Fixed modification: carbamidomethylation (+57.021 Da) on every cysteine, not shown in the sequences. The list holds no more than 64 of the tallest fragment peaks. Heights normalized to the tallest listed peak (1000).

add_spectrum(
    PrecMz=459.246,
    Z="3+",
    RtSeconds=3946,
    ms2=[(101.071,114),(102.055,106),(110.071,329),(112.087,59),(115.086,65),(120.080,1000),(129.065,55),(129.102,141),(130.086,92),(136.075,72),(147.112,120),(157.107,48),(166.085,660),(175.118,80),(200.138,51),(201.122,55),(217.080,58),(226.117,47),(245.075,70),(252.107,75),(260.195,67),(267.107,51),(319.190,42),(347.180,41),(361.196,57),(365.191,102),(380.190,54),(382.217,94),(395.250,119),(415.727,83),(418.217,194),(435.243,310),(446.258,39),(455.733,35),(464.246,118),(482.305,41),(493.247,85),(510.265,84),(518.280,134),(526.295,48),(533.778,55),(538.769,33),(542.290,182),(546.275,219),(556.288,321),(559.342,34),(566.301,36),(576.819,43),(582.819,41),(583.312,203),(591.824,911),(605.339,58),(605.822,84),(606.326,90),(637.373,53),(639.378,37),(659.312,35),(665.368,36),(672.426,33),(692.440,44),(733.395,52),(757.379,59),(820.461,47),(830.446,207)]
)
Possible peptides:
1. RFGGQPQRPSVF - very high, 99%
Mods: none
Matched intensity: 46%
Bond coverage: 8 of 11
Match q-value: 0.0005
Taxon: Sparus aurata
Observed mass: 1374.716 Da
Fragment annotation:
120.080 immonium F
166.085 y1
556.288 b10++
546.275 b5
830.446 y7
418.217 b4
518.280 a5
464.246 b8++
101.071 immonium Q
382.217 int. PQR
606.326 b11++ isotope
605.822 b11++
415.727 y7++
112.087 immonium R-NH3
605.339 y5
361.196 b3
733.395 y6
566.301 int. PQRPS
665.368 int. PQRPSV
455.733 b8-NH3++

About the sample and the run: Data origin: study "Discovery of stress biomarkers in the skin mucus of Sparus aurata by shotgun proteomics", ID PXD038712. The sample was obtained from Sparus aurata. Conditions of this sample: material: skin mucus; treatment: hypoxia. Enzyme used for proteolysis: trypsin. Instrument used: Q Exactive.